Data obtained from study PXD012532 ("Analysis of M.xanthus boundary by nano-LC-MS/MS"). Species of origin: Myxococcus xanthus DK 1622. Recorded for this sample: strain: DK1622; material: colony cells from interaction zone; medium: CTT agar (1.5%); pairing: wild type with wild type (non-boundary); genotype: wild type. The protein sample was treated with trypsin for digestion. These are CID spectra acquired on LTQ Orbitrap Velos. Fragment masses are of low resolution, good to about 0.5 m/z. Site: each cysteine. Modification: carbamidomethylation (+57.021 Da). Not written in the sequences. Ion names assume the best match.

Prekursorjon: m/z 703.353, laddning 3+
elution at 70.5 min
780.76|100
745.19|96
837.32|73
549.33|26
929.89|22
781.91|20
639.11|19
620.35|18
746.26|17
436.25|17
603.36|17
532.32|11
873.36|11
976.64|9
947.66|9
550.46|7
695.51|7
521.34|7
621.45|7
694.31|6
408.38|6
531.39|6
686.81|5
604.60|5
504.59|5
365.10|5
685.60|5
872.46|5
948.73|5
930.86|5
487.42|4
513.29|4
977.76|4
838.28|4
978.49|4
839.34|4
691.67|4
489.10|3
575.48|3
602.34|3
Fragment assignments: 976.64 -> y10 | 639.11 -> y12 2+ | 745.19 -> y14 2+ | 780.76 -> y15 2+ | 837.32 -> y16 2+ | 872.46 -> y17 2+ | 929.89 -> y18 2+ | 365.10 -> b3 | 436.25 -> b4 | 549.33 -> b5 | 620.35 -> b6 | 531.39 -> b5-H2O | 532.32 -> b5-NH3 | 602.34 -> b6-H2O | 603.36 -> b6-NH3 | 978.49 -> b9-NH3 | 550.46 -> b5 13C | 621.45 -> b6 13C | 977.76 -> y10 13C
Putative IDs:
1. YSNALAPDYHPAGGSLTFVK, 90%
Modified residues: none
Intensity explained: 76%
Bond coverage: 7 of 19
Measured neutral mass: 2107.037 Da
Residues the ladder does not order: Y1-S2, P7-D8, Y9-H10, P11-K20